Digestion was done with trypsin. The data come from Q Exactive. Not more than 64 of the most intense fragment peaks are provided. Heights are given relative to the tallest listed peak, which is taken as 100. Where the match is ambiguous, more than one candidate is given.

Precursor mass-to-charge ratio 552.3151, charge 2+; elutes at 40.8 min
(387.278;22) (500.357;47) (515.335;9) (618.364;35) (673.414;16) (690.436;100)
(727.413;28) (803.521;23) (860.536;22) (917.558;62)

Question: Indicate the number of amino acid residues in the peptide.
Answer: Residues: 10.

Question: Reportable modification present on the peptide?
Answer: Yes (oxidation to kynurenine on W6).

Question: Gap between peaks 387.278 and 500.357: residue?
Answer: A gap of 113.079 fits leucine or isoleucine (L/I), residue mass 113.084.

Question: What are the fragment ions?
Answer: y3 (387.278), y4 (500.357), y5-NH3 (673.414), y5 (690.436), y6 (803.521), y7 (860.536), y8 (917.558)

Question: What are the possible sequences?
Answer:
#1 ADGGLW(kyn)LLVR (confidence 90%)

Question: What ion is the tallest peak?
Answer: m/z: 690.436 | Ion: y5 | Description: the last 5 residues (WLLVR), charge 1+

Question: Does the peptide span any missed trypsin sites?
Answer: Missed cleavages: none.

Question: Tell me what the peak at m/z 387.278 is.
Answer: m/z 387.278 = y3; the last 3 residues (LVR), charge 1+.